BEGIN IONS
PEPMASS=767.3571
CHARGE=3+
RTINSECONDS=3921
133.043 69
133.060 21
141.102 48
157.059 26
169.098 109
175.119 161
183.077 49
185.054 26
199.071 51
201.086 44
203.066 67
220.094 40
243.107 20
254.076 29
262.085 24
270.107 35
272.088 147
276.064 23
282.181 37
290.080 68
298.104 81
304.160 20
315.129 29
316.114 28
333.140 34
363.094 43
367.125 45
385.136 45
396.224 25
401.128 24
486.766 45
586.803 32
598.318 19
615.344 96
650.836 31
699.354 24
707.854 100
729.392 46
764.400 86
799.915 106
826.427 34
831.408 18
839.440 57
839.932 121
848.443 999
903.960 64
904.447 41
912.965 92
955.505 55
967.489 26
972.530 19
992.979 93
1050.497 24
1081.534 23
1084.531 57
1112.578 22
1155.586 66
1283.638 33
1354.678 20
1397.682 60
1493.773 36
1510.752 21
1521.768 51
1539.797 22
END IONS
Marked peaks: 175.119 = y(1) +R; 304.160 = y(2) +E; 615.344 = y(5) +PTL; 729.392 = y(6) +N; 972.530 = y(8) +SR; 486.766 = y(8)^2+; 586.803 = y(10)^2+ +AE; 650.836 = y(11)^2+ +Q; 707.854 = y(12)^2+ +N; 764.400 = y(13)^2+ +L; 799.915 = y(14)^2+ +A; 848.443 = y(15)^2+ +P; 912.965 = y(16)^2+ +E; 992.979 = y(17)^2+ +C(+57.02); 1050.497 = y(18)^2+ +D; 201.086 = b(2) +(+42.01)-AS; 316.114 = b(3) +D; 598.318 = y(5)-NH3; 955.505 = y(8)-NH3; 1084.531 = y(9)-NH3; 1155.586 = y(10)-NH3; 1283.638 = y(11)-NH3; 1397.682 = y(12)-NH3; 1510.752 = y(13)-NH3; 839.440 = y(15)-H2O^2+; 839.932 = y(15)-NH3^2+; 903.960 = y(16)-H2O^2+; 904.447 = y(16)-NH3^2+; 183.077 = b(2)-H2O; 298.104 = b(3)-H2O; 141.102 = internal-PA-CO; 169.098 = internal-PA; 185.054 = internal-SD-H2O; 203.066 = internal-SD; 243.107 = internal-NQ; 262.085 = internal-C(+57.02)E-CO; 276.064 = internal-DC(+57.02); 282.181 = internal-PAL; 290.080 = internal-C(+57.02)E; 363.094 = internal-SDC(+57.02); 396.224 = internal-PALN; 133.043 = immonium C(cam)
Possible sequences:
1. (+42.01)-ASDC(+57.02)EPALNQAESRNPTLER, 99%
Elemental formula: C92H150N30O37S
Calculated monoisotopic mass: 2299.0499 Da
Matched intensity: 80%
Backbone bonds with an ion: 14 of 19
From protein: Neurochondrin (Ncdn, Q9Z0E0)
Residues: 19-38
Order not fixed by the main ion series: A1-S2, A11-E12, S13-R14, P16-L18

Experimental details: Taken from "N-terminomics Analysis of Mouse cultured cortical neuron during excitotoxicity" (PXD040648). Sampled organism(s): Mus musculus. The study asks which neuronal proteins are proteolytically processed during glutamate-induced excitotoxicity, using N-terminomics (TAILS) on cultured mouse cortical neurons. Untreated neurons and neurons treated with 100 µM glutamate, with or without 20 µM calpeptin, for 30 or 240 min were differentially dimethyl-labelled and combined 1:1, in three biological replicates. These runs appear to be fractions of a calpeptin plus glutamate, 240 min, replicate 3 mix. Recorded for this sample: strain: C57BL/6; material: primary cortical neurons (embryonic, 7 days in vitro); medium: neurobasal medium with B27; extract: N-terminal peptide enrichment (TAILS); fraction: fraction 1. Proteins were subjected to digestion with trypsin. Precursors were fragmented using HCD; instrument: LTQ Orbitrap.